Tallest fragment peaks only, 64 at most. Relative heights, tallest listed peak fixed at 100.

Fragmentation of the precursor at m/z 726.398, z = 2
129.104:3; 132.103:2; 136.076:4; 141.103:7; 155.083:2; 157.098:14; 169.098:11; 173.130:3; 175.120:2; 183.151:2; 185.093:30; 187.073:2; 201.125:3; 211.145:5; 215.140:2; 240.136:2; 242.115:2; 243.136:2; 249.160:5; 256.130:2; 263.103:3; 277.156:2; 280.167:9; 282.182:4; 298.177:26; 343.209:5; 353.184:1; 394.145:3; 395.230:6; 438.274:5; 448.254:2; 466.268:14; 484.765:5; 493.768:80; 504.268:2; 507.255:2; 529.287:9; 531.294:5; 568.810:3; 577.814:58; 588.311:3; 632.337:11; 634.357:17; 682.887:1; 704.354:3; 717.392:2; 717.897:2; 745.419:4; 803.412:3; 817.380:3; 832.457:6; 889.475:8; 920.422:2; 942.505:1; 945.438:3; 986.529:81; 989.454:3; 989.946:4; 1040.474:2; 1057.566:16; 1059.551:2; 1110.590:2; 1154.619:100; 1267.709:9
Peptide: SPLPAPGSLTSTPAR
Probability correct: 99%
Lower-ranked matches: none
Chemical formula: C63H106N18O21
Share of listed intensity explained: 90%
Backbone bonds with an ion: 12 of 14
From protein: SH3 and cysteine-rich domain-containing protein (STAC, Q99469)
Position in protein: 84-98
Taxon: Homo sapiens
Assignments: 175.120 (y1), 343.209 (y3), 531.294 (y5), 632.337 (y6), 745.419 (y7), 832.457 (y8), 889.475 (y9), 986.529 (y10), 493.768 (y10 2+), 1057.566 (y11), 529.287 (y11 2+), 1154.619 (y12), 577.814 (y12 2+), 1267.709 (y13), 634.357 (y13 2+), 682.887 (y14 2+), 185.093 (b2), 298.177 (b3), 395.230 (b4), 466.268 (b5), 484.765 (y10-H2O 2+), 568.810 (y12-H2O 2+), 280.167 (b3-H2O), 448.254 (b5-H2O), 157.098 (a2), 438.274 (a5), 717.392 (parent-H2O 2+), 141.103 (internal-PA-CO), 155.083 (internal-PG), 169.098 (internal-PA), 173.130 (internal-SL-CO), 183.151 (internal-PL-CO), 201.125 (internal-SL), 211.145 (internal-PL), 215.140 (internal-LT), 242.115 (internal-PGS), 282.182 (internal-LPA), 717.897 (parent-H2O 2+ isotope)

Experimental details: The sample material stems from Homo sapiens. Which fragmentation method? HCD.